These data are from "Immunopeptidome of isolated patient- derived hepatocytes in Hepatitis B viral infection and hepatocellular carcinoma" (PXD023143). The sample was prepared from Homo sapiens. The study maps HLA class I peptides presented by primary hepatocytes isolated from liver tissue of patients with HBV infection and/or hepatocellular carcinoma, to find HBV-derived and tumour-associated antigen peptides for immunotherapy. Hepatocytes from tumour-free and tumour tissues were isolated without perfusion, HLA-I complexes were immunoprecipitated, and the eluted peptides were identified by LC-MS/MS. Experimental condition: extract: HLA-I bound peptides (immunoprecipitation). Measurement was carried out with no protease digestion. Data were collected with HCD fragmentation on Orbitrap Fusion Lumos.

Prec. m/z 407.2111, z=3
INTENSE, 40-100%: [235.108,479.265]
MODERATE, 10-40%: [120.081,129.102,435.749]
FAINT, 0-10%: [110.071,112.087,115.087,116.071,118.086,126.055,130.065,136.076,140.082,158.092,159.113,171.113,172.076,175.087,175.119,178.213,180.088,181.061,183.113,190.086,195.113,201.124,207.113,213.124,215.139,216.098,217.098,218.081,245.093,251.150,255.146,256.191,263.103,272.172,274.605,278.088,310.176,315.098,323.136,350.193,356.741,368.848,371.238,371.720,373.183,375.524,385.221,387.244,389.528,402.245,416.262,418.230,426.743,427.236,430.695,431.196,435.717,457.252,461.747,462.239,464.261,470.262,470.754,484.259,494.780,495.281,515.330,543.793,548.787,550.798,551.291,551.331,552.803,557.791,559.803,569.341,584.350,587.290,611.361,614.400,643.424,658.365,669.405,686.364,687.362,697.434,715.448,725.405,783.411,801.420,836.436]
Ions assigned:
mz,ion
175.119,y1 +R
272.172,y2 +P
371.238,y3 +V
371.720,y6++ +NTR
435.749,y7++ +Q
479.265,y8++ +S
552.803,y9++ +F
263.103,b2 +DF
158.092,y1-NH3
255.146,y2-NH3
611.361,y5-NH3
725.405,y6-NH3
426.743,y7-H2O++
427.236,y7-NH3++
470.262,y8-H2O++
470.754,y8-NH3++
543.793,y9-H2O++
245.093,b2-H2O
235.108,a2
216.098,SQ internal
112.087,imm R-NH3
120.081,imm F
What it could be: {"DFSQNTRVPR": "near certain"}
Modifications: none
Theoretical neutral mass: 1218.6105 Da
Precursor error: +0.8 ppm
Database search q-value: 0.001
Taxon: Homo sapiens
Stretches of unproven order: N5-R7